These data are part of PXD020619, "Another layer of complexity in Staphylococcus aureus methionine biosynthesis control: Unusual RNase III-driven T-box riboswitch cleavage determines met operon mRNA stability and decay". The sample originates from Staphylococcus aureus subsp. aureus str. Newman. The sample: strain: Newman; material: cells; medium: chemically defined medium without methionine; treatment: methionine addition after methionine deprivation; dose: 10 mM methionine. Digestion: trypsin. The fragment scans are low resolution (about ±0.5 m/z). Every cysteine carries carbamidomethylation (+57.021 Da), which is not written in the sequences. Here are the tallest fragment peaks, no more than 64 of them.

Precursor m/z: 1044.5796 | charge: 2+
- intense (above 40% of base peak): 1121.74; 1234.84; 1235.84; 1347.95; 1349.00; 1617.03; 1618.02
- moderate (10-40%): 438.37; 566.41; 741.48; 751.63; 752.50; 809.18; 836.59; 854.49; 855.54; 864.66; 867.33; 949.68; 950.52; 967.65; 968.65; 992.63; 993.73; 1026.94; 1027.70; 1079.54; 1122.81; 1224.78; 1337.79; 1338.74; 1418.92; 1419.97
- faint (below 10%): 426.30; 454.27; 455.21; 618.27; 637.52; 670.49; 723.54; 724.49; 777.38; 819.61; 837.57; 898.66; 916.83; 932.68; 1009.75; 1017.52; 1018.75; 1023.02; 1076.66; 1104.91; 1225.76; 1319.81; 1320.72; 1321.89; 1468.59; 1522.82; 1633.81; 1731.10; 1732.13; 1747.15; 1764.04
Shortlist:
#1 GQATNPTALIEQINAGAIGLK(+8), probability 0.99
Chemical formula: C84[13C]6H154N24[15N]2O30 | Calculated monoisotopic mass: 2087.1466 Da | Precursor error: -0.9 ppm | Matched intensity: 83% | Cleavages seen: 14 of 20
Annotation:
* 438.37 = y4
* 454.27 = b5-18
* 566.41 = y6
* 618.27 = y12^2
* 637.52 = y7
* 670.49 = b7
* 723.54 = b8-18
* 741.48 = b8
* 751.63 = y8
* 752.50 = y8 13C
* 809.18 = y16^2
* 836.59 = b9-18
* 854.49 = b9
* 855.54 = b9 13C
* 864.66 = y9
* 916.83 = y18^2
* 949.68 = b10-18
* 950.52 = b10-17
* 967.65 = b10
* 968.65 = b10 13C
* 992.63 = y10
* 993.73 = y10 13C
* 1121.74 = y11
* 1122.81 = y11 13C
* 1224.78 = b12
* 1225.76 = b12 13C
* 1234.84 = y12
* 1235.84 = y12 13C
* 1319.81 = b13-18
* 1320.72 = b13-18 13C
* 1337.79 = b13
* 1347.95 = y13
* 1349.00 = y13 13C
* 1418.92 = y14
* 1419.97 = y14 13C
* 1522.82 = b15
* 1617.03 = y16
* 1618.02 = y16 13C
* 1633.81 = b17-17
* 1731.10 = y17
* 1732.13 = y17 13C
* 1764.04 = b18